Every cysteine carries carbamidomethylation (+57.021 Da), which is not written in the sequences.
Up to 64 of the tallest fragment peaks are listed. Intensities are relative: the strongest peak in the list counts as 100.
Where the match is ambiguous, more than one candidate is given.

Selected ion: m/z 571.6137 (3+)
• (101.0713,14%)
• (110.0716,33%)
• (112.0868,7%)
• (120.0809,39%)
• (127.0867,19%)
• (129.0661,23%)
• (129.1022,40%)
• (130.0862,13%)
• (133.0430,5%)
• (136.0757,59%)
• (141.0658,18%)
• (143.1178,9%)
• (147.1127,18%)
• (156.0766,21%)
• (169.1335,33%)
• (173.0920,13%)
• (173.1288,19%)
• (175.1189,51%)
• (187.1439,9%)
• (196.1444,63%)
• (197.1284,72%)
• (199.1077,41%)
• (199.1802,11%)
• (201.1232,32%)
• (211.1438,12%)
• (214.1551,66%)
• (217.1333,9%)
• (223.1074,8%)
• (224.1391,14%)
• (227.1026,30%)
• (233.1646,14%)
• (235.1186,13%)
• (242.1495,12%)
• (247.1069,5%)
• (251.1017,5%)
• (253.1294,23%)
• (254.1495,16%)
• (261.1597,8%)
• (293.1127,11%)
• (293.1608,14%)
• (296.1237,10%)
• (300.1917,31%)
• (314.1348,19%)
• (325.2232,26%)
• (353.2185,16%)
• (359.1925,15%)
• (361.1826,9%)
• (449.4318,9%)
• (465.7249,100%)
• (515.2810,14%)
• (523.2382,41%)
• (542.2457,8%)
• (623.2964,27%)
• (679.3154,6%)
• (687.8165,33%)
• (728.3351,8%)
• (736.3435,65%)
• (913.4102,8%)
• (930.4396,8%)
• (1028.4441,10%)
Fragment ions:
- a1, 101.0713
- immonium R-17, 112.0868
- immonium Y, 136.0757
- y1, 175.1189
- a2, 214.1551
- b2-18, 224.1391
- b2, 242.1495
- internal PES-18, 296.1237
- internal PES, 314.1348
- y3, 361.1826
- y7^2, 465.7249
- y8^2, 523.2382
- internal PESLN(+0.98), 542.2457
- y10^2, 623.2964
- y11^2, 687.8165
- y12^2, 736.3435
- y7-17, 913.4102
- y7, 930.4396
- y8-17, 1028.4441
Matches:
1) QLPESLN(+0.98)SYYRGER [99%]
Theoretical neutral mass: 1711.8166 Da
Explained intensity: 41%
Protein match: Ceruloplasmin (CP, F6PQ46)
Protein positions: 719-732
Protein's organism: Equus caballus

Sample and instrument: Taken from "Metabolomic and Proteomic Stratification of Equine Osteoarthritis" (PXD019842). Organism(s): Equus caballus. Conditions of this sample: material: synovial fluid; extract: ProteoMiner depleted. Digest: trypsin. Instrument | Q Exactive.